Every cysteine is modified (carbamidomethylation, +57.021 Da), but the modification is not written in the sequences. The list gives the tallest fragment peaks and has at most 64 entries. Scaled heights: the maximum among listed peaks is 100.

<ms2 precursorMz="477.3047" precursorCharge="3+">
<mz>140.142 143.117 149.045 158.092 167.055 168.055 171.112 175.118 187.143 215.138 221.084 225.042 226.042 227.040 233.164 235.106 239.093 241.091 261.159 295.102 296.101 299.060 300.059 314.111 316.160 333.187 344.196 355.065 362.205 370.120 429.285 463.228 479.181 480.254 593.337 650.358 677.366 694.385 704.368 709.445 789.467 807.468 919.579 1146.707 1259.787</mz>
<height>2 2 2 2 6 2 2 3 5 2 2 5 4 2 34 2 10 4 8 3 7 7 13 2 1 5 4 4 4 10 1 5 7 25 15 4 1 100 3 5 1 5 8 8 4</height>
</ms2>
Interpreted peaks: 175.118 (y1 +R), 709.445 (y6), 919.579 (y8 +PL), 1146.707 (y11 +GGL), 1259.787 (y12 +L), 171.112 (b2 +VA), 158.092 (y1-NH3), 143.117 (a2)
Shortlist:
- VALGGLPLPLARPR, 0.60
- another sequence or form, 0.40
Neutral mass: 1428.892 Da

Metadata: The sample derives from Homo sapiens. Conditions of this sample: material: kidney glomeruli (laser-microdissected, FFPE biopsy); clinical group: control (time zero kidney transplant). Enzyme used for proteolysis: trypsin. The instrument in this experiment was Q Exactive.